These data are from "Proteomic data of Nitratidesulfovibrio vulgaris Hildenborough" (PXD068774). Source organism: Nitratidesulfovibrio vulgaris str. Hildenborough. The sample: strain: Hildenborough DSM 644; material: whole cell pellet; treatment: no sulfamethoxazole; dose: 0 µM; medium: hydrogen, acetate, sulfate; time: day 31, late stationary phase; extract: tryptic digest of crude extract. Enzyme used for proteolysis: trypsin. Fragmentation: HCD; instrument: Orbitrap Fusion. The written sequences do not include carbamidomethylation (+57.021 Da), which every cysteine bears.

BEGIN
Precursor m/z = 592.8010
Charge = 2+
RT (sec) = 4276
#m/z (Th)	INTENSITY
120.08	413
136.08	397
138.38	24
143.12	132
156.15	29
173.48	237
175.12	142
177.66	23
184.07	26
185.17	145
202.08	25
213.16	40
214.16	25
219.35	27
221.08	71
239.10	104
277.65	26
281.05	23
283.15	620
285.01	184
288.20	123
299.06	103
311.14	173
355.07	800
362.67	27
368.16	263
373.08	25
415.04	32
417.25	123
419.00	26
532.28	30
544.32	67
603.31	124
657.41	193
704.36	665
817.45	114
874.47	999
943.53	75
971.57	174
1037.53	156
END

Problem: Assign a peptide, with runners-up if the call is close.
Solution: FYGITADELR [0.99]

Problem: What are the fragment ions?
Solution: y8 874.47; y6 704.36; a2 283.15; imm(F) 120.08; imm(Y) 136.08; b3 368.16; b2 311.14; y9 1037.53; y1 175.12; y5 603.31; y2 288.20; y3 417.25; y7 817.45; y4 532.28

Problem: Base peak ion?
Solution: m/z 874.47 represents y8, namely the last 8 residues (GITADELR), charge 1+.